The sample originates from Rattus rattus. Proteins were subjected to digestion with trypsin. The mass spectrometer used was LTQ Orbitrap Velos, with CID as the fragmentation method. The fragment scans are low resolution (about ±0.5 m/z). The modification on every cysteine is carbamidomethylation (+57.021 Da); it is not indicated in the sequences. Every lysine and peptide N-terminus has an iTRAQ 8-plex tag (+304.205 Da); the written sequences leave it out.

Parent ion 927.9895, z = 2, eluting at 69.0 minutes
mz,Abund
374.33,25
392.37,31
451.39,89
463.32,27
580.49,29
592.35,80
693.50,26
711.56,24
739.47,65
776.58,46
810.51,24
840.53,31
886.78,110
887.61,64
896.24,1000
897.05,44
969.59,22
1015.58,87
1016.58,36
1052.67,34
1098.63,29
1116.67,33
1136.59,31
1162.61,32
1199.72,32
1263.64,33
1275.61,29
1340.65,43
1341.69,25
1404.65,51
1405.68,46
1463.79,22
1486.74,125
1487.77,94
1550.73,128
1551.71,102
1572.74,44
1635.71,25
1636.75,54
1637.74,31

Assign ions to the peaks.
y1 +K (451.39), y2 +E (580.49), y3 +L (693.50), y4 +M(ox) (840.53), y5 +E (969.59), y6 +F (1116.67), y7 +F (1263.64), y9 +AE (1463.79), b1 +S (392.37), b2 +A (463.32), b3 +E (592.35), b4 +F (739.47), b6 +FE (1015.58), b7 +M(ox) (1162.61), b8 +L (1275.61), b9 +E (1404.65), y6-H2O (1098.63), a4 (711.56), b6+i (1016.58), b9+i (1405.68)

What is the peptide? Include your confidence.
SAEFFEM(ox)LEK
Confidence in the match: 99%

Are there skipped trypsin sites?
None present.

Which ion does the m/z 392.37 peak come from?
mz=392.37; ion=b1; description=the first residue (S), charge 1+